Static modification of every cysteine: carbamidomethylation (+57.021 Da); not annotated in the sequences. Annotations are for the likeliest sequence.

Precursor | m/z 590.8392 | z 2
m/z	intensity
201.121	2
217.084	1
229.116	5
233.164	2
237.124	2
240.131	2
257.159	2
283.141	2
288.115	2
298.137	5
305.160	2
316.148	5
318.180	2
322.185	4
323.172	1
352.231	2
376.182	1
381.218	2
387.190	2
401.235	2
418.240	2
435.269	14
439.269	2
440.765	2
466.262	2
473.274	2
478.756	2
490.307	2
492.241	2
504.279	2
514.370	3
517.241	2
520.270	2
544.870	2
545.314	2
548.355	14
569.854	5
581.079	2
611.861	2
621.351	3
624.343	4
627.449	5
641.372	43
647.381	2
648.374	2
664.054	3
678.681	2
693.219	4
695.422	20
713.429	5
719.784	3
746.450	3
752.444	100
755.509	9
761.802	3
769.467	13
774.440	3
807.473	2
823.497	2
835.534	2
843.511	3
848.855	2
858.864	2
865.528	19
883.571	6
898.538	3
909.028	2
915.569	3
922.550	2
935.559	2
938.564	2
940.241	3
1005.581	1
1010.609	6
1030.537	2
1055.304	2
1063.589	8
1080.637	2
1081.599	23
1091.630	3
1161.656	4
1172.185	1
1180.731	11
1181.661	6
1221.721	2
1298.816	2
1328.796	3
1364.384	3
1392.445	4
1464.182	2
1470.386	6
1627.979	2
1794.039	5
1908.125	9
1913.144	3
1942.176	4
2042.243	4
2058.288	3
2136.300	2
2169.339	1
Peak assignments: y2 322.19, y3 435.27, y4 548.36, y5 695.42, y6 752.44, y7 865.53, y9 1081.60, b2 229.12, b3 316.15, y2-NH3 305.16, y3-NH3 418.24, y9-H2O 1063.59, b3-H2O 298.14, a2 201.12, internal-LGF 318.18
Likeliest peptide: VESLGFILFR
Assignment confidence: almost certain
Chemical formula: C57H89N13O14
Share of listed intensity explained: 44%
Bond coverage: 8 of 9
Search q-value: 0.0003
Protein: 26S proteasome non-ATPase regulatory subunit 1 (Psmd1, Q3TXS7)
Protein positions: 619-628
Species: Mus musculus
Peptide ends: one end was not made by the enzyme

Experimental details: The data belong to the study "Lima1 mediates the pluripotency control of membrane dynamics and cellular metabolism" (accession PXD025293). Sampled organism(s): Mus musculus. Sample details: treatment: proximity-dependent biotinylation of Lima1 interactors; extract: anti-biotin antibody enrichment of biotinylated peptides. enzyme=trypsin. Instrument of acquisition: timsTOF Pro. The peak lists were processed by MaxQuant, which moves fragments of known charge to their 1+ m/z.